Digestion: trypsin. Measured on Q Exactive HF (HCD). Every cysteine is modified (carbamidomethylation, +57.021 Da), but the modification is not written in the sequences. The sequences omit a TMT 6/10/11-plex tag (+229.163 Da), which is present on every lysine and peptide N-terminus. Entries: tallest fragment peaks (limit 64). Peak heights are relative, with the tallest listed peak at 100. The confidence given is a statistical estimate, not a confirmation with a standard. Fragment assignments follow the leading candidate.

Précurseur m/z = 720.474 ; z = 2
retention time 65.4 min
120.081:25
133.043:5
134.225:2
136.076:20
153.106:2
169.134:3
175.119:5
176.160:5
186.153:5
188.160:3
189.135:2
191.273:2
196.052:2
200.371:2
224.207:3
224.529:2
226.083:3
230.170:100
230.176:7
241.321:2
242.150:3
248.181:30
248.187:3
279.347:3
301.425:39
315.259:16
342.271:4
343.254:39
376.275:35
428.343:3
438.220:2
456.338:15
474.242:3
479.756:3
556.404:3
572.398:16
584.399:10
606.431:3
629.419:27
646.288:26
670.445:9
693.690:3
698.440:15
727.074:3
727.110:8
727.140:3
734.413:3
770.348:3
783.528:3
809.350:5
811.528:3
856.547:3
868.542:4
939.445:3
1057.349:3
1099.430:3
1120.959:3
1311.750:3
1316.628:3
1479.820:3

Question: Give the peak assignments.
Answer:
y1 376.275
y3 572.398
y4 629.419
y6 856.547
b1 343.254
b2 456.338
b3 584.399
b4 698.440
b5 811.528
b6 868.542
a1 315.259
a2 428.343
a3 556.404
a4 670.445
a5 783.528
tag ion 230.170

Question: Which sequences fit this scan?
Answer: LIQNLGPVK
Estimated confidence: 0.99
Other contenders: none close